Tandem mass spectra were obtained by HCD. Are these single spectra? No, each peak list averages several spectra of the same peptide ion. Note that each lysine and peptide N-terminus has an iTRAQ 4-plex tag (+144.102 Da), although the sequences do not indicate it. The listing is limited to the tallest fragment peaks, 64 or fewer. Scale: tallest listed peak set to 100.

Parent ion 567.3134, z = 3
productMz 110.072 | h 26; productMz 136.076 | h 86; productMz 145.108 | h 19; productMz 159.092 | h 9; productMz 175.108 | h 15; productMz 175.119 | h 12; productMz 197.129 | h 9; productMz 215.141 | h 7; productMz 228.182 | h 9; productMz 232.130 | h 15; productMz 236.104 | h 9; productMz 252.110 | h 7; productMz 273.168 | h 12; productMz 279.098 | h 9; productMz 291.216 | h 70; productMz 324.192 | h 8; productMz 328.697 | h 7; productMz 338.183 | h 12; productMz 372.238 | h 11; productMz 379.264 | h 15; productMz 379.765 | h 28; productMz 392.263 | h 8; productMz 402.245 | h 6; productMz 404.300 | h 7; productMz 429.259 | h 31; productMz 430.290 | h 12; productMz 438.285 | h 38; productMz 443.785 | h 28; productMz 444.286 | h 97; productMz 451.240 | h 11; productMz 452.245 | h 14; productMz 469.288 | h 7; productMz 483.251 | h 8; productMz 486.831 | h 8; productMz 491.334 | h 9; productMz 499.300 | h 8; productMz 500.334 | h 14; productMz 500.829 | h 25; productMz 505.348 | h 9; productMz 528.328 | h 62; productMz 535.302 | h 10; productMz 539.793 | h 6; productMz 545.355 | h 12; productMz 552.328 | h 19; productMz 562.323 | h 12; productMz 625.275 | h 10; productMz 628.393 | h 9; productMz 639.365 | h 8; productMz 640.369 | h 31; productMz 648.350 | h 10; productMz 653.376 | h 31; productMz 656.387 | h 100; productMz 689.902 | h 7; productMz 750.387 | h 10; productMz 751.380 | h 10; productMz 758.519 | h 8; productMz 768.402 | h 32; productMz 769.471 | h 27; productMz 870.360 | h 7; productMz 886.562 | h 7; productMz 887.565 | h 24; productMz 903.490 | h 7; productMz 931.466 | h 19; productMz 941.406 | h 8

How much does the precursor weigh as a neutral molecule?
Computed: 1698.918 Da. Method: (m/z − 1.00728) × 3.

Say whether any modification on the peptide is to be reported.
No reportable modification.

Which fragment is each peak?
mz,ion
656.39,b(5)
136.08,imm(Y)
291.22,y(1)
528.33,b(4)
438.29,y(2)
768.40,y(5)
653.38,y(4)
429.26,b(3)
769.47,b(6)
552.33,y(3)
145.11,cleaved tag
931.47,y(6)
500.33,a(4)
273.17,b(1)
372.24,b(2)
535.30,y(3)-NH3
750.39,y(5)-H2O
751.38,y(5)-NH3
628.39,a(5)
279.10,int. YD
639.37,b(5)-NH3

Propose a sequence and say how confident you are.
QVGVQIYDTNFK
Match confidence: 99%
Competing matches: none

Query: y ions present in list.
y1, y2, y3, y4, y5 and y6.

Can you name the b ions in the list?
b1, b2, b3, b4, b5 and b6.

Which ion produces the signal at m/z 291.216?
At m/z 291.216 the ion is y(1), which denotes the last residue (K), charge 1+.